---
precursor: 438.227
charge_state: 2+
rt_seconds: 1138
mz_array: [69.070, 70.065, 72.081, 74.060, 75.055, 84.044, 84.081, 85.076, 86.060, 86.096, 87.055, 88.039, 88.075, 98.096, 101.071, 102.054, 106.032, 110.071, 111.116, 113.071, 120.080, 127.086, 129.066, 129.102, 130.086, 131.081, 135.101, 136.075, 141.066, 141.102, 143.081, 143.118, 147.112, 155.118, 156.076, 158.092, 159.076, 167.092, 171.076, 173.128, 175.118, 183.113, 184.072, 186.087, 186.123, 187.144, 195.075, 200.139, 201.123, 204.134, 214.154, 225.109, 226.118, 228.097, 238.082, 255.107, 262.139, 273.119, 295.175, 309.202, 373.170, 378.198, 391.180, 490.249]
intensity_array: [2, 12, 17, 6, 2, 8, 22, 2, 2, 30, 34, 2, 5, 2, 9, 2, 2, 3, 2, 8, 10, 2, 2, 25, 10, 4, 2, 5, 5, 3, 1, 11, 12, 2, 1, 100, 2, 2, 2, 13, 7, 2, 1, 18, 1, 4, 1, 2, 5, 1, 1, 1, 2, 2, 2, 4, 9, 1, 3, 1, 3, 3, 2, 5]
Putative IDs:
#1 [+57.0215]-GASIVEDK: 0.70
#2 none of these: 0.30
Ions assigned: 72.081 imm V, 84.044 imm E-18, 84.081 imm K-17, 86.096 imm L/I, 87.055 a1, 88.039 imm D, 102.054 imm E, 129.102 y1-18, 130.086 y1-17, 131.081 int. AS-28, 141.066 int. AS-18, 147.112 y1, 158.092 a2, 159.076 int. AS, 173.128 int. SI-28, 183.113 int. SI-18, 186.087 b2, 201.123 int. SI, 255.107 b3-18, 262.139 y2, 273.119 b3, 373.170 y3-18, 391.180 y3, 490.249 y4

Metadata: Proteins were cut into peptides with trypsin. Fragmented using HCD.